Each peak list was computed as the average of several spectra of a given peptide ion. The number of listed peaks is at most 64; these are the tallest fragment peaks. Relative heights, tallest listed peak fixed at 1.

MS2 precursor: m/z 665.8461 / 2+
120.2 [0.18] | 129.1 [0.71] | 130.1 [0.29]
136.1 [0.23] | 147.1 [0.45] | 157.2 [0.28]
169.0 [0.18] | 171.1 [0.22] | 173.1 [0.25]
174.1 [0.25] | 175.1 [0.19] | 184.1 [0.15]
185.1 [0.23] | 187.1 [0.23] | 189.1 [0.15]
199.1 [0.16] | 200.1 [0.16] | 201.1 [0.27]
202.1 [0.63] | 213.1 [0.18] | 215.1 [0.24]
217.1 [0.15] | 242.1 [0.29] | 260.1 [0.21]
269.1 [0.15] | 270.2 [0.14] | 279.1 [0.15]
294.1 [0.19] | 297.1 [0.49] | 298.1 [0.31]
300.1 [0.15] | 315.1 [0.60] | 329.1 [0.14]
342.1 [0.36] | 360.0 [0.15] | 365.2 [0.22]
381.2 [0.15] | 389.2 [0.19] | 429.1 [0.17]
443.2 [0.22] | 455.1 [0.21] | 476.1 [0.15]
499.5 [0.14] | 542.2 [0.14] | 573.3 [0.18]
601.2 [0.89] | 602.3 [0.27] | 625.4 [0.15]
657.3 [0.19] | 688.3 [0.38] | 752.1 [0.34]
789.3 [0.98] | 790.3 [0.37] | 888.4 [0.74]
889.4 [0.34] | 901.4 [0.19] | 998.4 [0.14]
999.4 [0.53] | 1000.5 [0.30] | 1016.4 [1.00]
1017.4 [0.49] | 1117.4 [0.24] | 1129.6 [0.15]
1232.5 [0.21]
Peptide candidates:
  NSIQVTSPDELK - almost certain
Modifications: none | Formula: C56H95N15O22 | Monoisotopic mass: 1329.6776 Da | Bonds covered: 9 of 11 | Stretches of unproven order: N1-S2, P8-D9
Peak identities:
y1: 147.1
y2: 260.1
y3: 389.2
y5: 601.2
y6: 688.3
y7: 789.3
y8: 888.4
y9: 1016.4
y10: 1129.6
b2: 202.1
b3: 315.1
b4: 443.2
b5: 542.2
y1-H2O: 129.1
y2-H2O: 242.1
y9-H2O: 998.4
y9-NH3: 999.4
b2-NH3: 185.1
b3-H2O: 297.1
y5 iso1: 602.3
y7 iso1: 790.3
y8 iso1: 889.4
y9-NH3 iso1: 1000.5
y9 iso1: 1017.4

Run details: The sample was sourced from Zea mays. Fragmentation by HCD. Expect fragment mass errors of up to 0.5 m/z.